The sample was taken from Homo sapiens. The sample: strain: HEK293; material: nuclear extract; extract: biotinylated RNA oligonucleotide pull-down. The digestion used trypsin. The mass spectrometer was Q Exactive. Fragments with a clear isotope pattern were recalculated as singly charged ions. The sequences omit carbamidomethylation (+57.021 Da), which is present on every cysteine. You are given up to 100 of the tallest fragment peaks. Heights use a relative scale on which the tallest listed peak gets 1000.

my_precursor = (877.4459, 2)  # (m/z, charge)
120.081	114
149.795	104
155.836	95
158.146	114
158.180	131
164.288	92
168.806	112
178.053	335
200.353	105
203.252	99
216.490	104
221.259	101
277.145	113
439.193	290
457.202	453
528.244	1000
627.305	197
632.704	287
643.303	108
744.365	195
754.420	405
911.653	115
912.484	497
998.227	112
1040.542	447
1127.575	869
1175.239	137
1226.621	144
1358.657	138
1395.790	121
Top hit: [Acetyl]-AGAGSAAVSGAGTPVAGPTGR
Confidence: strong, 90%
Molecular formula: C72H120N24O27; Calculated monoisotopic mass: 1752.8755 Da; Error: +1.0 ppm; Bond coverage: 6 of 20; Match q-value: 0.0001; Protein match: SNARE-associated protein Snapin (SNAPIN, O95295); Organism: Homo sapiens; Stretches of unproven order: A1-A6, G10-A11, G12-T13, P14-R21
Peak identities: 754.420 [y8], 912.484 [y10], 1040.542 [y12], 1127.575 [y13], 457.202 [b6], 528.244 [b7], 627.305 [b8], 439.193 [b6-H2O]